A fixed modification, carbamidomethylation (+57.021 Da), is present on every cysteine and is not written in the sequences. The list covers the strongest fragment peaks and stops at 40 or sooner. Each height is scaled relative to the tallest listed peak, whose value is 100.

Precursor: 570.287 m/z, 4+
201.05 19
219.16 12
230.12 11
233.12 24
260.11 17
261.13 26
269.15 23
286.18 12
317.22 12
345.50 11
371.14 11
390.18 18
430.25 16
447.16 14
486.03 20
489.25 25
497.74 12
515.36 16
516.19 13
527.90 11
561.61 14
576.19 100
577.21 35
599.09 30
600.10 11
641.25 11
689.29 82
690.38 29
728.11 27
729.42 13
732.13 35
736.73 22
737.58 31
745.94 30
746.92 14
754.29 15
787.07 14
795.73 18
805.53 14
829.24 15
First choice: HMCGIETKPYEGSVLSTQLK (confidence 0.99)
PTMs: only the fixed ones
Intensity explained: 55%
Bonds covered: 10 of 19
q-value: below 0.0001
Species: Bacillus subtilis
Precursor neutral mass: 2277.119 Da
Identified fragments: 260.11 (y2), 371.14 (y3-NH3), 486.03 (b4), 489.25 (y4), 527.90 (b9 2+), 576.19 (y5), 577.21 (y5 isotope), 599.09 (b5), 600.10 (b5 isotope), 689.29 (y6), 690.38 (y6 isotope), 728.11 (b6), 736.73 (b13-H2O 2+), 745.94 (b13 2+), 795.73 (b14 2+), 829.24 (b7)

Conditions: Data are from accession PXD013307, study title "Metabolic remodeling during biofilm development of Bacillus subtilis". Origin (species): Bacillus subtilis subsp. subtilis NCIB 3610 = ATCC 6051 = DSM 10. Conditions of this sample: strain: NCIB 3610; material: pellicle biofilm cells; time: 28 h. Cleavage enzyme: trypsin. Fragmentation method: HCD. Fragments were measured at unit resolution, so match them within 0.5 m/z.